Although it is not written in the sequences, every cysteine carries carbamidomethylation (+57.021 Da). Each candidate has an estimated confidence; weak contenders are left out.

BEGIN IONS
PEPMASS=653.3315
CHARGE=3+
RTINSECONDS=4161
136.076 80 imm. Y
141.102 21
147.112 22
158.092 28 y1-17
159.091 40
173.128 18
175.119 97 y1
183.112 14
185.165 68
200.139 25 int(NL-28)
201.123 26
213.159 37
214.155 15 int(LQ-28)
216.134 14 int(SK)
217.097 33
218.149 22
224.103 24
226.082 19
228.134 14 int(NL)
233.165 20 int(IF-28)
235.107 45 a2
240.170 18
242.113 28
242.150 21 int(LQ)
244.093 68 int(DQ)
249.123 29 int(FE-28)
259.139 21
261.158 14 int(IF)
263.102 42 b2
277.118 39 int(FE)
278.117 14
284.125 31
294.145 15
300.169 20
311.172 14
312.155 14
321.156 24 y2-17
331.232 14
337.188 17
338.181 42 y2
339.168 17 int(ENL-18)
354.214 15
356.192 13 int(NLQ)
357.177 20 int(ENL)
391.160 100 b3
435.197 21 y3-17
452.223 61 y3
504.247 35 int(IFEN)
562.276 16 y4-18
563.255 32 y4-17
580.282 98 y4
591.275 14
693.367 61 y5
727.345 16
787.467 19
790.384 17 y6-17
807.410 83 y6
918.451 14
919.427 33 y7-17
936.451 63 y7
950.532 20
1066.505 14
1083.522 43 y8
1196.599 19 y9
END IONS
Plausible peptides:
1. FDQRSKIFENLQNYR [secure, 99%]
Precursor mass error: -4.0 ppm; Explained intensity: 67%; Backbone bonds with an ion: 11 of 14; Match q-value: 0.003; Residues the ladder does not order: F1-D2, R4-K6

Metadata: The enzyme used for digestion was trypsin. Acquired with HCD fragmentation.